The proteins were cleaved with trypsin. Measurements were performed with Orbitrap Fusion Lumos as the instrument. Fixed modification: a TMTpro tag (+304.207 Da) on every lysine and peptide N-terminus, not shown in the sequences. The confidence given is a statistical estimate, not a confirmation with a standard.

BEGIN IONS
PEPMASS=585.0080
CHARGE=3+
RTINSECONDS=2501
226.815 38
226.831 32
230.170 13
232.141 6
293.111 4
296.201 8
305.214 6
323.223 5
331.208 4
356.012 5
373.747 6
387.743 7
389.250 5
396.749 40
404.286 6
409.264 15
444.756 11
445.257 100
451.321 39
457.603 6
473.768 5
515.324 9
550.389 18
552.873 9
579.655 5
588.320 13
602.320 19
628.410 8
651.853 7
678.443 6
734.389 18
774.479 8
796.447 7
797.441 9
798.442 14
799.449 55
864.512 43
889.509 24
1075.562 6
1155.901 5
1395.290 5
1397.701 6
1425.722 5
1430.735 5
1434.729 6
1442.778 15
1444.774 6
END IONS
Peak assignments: 451.321: y1+ +K | 550.389: y2+ +V | 678.443: y3+ +Q | 864.512: y5+ +GE | 323.223: b3++ +RAL | 774.479: b4+ +E | 387.743: b4++ | 889.509: b5+ +N[+0.9840] | 445.257: b5++ | 473.768: b6++ +G | 1075.562: b7+ +E | 602.320: b8++ +Q | 651.853: b9++ +V | 515.324: b2-NH3+ | 628.410: b3-NH3+ | 305.214: tag ion
Candidate: RALEN[+0.9840]GEQVK - 99%
Precursor mass error: -0.3 ppm
Bond coverage: 7 of 9
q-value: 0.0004
Observed mass: 1752.002 Da
Order not shown by the fragments: R1-L3